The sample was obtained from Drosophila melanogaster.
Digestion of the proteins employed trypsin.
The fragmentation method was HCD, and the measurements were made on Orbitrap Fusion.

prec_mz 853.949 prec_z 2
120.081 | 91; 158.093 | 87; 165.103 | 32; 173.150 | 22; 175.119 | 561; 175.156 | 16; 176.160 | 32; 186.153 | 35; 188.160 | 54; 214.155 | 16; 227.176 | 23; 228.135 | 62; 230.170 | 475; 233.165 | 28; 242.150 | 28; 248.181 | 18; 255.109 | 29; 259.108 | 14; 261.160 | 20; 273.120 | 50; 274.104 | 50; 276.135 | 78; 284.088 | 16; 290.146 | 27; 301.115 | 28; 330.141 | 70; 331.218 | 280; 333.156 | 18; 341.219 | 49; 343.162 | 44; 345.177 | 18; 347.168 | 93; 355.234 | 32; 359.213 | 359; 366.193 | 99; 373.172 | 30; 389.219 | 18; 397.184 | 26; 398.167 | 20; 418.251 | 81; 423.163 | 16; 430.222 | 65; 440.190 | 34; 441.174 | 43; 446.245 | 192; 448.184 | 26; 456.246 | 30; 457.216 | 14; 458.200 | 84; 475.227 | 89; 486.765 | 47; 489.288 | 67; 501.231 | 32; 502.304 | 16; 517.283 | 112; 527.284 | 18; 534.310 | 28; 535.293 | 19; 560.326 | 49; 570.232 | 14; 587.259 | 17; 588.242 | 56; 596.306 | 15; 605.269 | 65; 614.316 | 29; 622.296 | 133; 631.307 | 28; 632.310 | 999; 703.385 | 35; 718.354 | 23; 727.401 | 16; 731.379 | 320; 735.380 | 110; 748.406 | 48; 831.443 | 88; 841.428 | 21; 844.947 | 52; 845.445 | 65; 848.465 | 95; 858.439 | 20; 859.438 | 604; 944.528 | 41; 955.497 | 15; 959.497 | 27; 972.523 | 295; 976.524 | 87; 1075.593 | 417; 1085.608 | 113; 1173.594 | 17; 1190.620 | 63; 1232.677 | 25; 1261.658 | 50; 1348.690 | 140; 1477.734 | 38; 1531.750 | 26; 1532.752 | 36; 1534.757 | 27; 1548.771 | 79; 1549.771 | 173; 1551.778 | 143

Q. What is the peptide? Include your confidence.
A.
1) [+229.1629]-ESADVQLLFQGDR, high, 99%

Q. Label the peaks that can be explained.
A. 120.081 -> immonium F, 158.093 -> y1-NH3, 175.119 -> y1, 214.155 -> QL-CO internal, 227.176 -> LL internal, 228.135 -> VQ internal, 230.170 -> tag ion, 233.165 -> LF-CO internal, 242.150 -> QL internal, 261.160 -> LF internal, 273.120 -> y2-NH3, 274.104 -> SAD internal, 276.135 -> FQ internal, 290.146 -> y2, 301.115 -> QGD internal, 330.141 -> y3-NH3, 331.218 -> a1, 333.156 -> FQG internal, 341.219 -> VQL internal, 343.162 -> DVQ internal, 347.168 -> y3, 355.234 -> QLL internal, 359.213 -> b1, 373.172 -> SADV internal, 389.219 -> LFQ internal, 418.251 -> a2, 446.245 -> b2, 448.184 -> FQGD internal, 456.246 -> DVQL internal, 457.216 -> y4-H2O, 458.200 -> y4-NH3, 475.227 -> y4, 489.288 -> a3, 502.304 -> QLLF internal, 517.283 -> b3, 605.269 -> y5-NH3, 622.296 -> y5, 632.310 -> b4, 703.385 -> a5, 718.354 -> y6-NH3, 731.379 -> b5, 735.380 -> y6, 831.443 -> y7-NH3, 841.428 -> b6-H2O, 844.947 -> parent-H2O++, 845.445 -> parent-NH3++, 848.465 -> y7, 859.438 -> b6, 944.528 -> a7, 955.497 -> b7-NH3, 959.497 -> y8-NH3, 972.523 -> b7, 976.524 -> y8, 1075.593 -> y9, 1085.608 -> b8, 1173.594 -> y10-NH3, 1190.620 -> y10, 1232.677 -> b9, 1261.658 -> y11, 1348.690 -> y12

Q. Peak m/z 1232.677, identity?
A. At m/z 1232.677: b9, corresponding to the first 9 residues (ESADVQLLF), charge 1+.